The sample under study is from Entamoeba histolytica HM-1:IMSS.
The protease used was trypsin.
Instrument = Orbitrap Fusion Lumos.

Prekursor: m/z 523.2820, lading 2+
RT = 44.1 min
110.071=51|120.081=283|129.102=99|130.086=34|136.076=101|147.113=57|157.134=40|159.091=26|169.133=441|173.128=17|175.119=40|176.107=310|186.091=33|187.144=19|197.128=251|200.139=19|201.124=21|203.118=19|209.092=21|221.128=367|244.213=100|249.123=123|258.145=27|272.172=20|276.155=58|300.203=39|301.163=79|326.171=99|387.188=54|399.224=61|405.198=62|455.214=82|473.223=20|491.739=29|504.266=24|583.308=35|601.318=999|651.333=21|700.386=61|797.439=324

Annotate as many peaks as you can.
147.113 y1; 276.155 y2; 405.198 y3; 504.266 y4; 601.318 y5; 301.163 y5++; 700.386 y6; 797.439 y7; 399.224 y7++; 249.123 b2; 129.102 y1-H2O; 130.086 y1-NH3; 258.145 y2-H2O; 387.188 y3-H2O; 583.308 y5-H2O; 221.128 a2; 169.133 int(PV-CO); 197.128 int(PV); 326.171 int(PVE); 455.214 int(PVEE); 651.333 int(PVPVEE); 120.081 Imm-F

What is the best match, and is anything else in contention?
1) FTPVPVEEK: 99%

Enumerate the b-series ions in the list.
b2.

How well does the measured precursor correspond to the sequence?
The calculated m/z comes out at 523.2819, for an error of +0.3 ppm.

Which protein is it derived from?
Calpain large subunit domain III containing protein (EHI_146330, C4M9C0), residues 155 to 163.

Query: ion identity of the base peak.
The peak at m/z 601.318 is assigned to y5, which represents the last 5 residues (PVEEK), charge 1+.